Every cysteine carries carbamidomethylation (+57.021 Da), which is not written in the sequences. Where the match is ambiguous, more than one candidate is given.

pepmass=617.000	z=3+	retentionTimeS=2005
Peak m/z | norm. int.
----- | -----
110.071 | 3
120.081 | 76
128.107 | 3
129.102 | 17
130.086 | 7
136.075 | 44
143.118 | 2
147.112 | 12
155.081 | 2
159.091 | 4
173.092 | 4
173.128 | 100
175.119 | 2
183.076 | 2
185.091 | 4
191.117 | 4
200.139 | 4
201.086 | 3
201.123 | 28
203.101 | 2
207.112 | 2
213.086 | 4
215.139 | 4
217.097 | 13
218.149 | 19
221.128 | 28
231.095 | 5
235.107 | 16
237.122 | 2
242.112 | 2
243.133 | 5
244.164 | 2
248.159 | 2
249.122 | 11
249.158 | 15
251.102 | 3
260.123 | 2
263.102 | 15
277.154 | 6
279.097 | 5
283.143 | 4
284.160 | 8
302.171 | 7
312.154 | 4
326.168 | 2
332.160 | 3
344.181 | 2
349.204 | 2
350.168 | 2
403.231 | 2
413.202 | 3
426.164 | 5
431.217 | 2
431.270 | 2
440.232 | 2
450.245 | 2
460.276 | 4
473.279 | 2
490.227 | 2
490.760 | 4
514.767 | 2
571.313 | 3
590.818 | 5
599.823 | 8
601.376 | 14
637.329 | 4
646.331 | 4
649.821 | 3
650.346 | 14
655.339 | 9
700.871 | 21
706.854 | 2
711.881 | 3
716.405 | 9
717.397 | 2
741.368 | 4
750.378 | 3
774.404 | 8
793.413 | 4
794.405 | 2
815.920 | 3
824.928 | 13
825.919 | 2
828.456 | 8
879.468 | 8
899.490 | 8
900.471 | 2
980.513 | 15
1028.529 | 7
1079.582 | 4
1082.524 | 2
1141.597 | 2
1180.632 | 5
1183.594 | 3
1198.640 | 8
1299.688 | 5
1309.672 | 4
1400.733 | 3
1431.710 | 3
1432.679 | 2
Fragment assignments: 147.112 y(1), 218.149 y(2), 460.276 y(4), 828.456 y(7), 899.490 y(8), 450.245 y(8)(2+), 1028.529 y(9), 514.767 y(9)(2+), 571.313 y(10)(2+), 1198.640 y(11), 599.823 y(11)(2+), 1299.688 y(12), 650.346 y(12)(2+), 1400.733 y(13), 700.871 y(13)(2+), 774.404 y(14)(2+), 824.928 y(15)(2+), 201.123 b(2), 302.171 b(3), 129.102 y(1)-H2O, 130.086 y(1)-NH3, 200.139 y(2)-H2O, 1180.632 y(11)-H2O, 590.818 y(11)-H2O(2+), 815.920 y(15)-H2O(2+), 284.160 b(3)-H2O, 173.128 a(2), 173.092 internal EA-CO, 183.076 internal EA-H2O, 185.091 internal TT-H2O, 201.086 internal EA, 203.101 internal TT, 215.139 internal IT, 221.128 internal TF-CO, 242.112 internal TTG-H2O, 243.133 internal LE, 249.122 internal TF, 260.123 internal TTG, 332.160 internal TFT-H2O, 350.168 internal TFT, 120.081 immonium F
Suggested sequence: SITFTTGLEAPRDLEAK, highly likely, 90%
Elemental formula: C81H133N21O28; Calculated monoisotopic mass: 1847.9629 Da; Bonds covered: 12 of 16; Species: Homo sapiens; Precursor neutral mass: 1847.978 Da; Residues the ladder does not order: S1-I2, P11-D13, L14-E15
Probable co-eluting peptide: FDYIETVTYDGIQRK/3 at m/z 616.64, with 263.102 b(2), 426.164 b(3), 431.270 y(3), 601.376 y(5), 716.405 y(6), 879.468 y(7), 980.513 y(8), 1079.582 y(9), 1309.672 y(11)

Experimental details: Sample species: Homo sapiens. Sample details: material: urine; clinical group: healthy; extract: protein fraction (ultrafiltration retentate, digested); fraction: fraction 6; method: LC-MS/MS, Q Exactive. Note that fragmentation was by HCD.